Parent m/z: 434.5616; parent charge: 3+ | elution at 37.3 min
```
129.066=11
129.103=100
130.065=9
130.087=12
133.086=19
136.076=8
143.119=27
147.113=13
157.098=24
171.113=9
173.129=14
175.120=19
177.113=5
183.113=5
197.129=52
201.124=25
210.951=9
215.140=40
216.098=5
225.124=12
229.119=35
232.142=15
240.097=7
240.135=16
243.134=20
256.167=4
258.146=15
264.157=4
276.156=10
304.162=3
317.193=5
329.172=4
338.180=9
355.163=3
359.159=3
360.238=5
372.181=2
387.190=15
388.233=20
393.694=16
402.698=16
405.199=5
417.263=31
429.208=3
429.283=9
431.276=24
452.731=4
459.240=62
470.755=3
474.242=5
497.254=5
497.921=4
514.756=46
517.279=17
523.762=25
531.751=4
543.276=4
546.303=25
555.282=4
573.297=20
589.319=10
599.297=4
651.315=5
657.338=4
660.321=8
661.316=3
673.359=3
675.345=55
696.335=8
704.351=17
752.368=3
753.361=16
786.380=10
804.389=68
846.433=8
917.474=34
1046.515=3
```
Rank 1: GVVEIEEDAKGR
How sure: 99%
Molecular formula: C54H92N16O21
Monoisotopic mass: 1300.6623 Da
Explained intensity: 60%
Bond coverage: 10 of 11
Precursor neutral mass: 1300.663 Da
Peak assignments: a2 (129.103) | y7 (804.389) | y8 2+ (459.240) | y6 (675.345) | y9-H2O 2+ (514.756) | int EI-CO (215.140) | int VE (229.119) | y8 (917.474) | y9 2+ (523.762) | int VE-CO (201.124) | y5 (546.303) | b2 (157.098) | y4 (431.276) | y10 2+ (573.297) | int EI (243.134) | y1 (175.120) | y7-H2O 2+ (393.694) | y7 2+ (402.698) | y2 (232.142) | int EI-H2O (225.124) | y7-H2O (786.380) | y6 2+ (338.180) | y3 (360.238) | b3 (256.167) | b11-H2O 2+ (555.282) | y6-H2O (657.338) | y6-H2O 2+ (329.172) | y9 (1046.515) | int EIE (372.181)

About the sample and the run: Digest: trypsin. Precursors were fragmented using HCD; instrument: Q Exactive.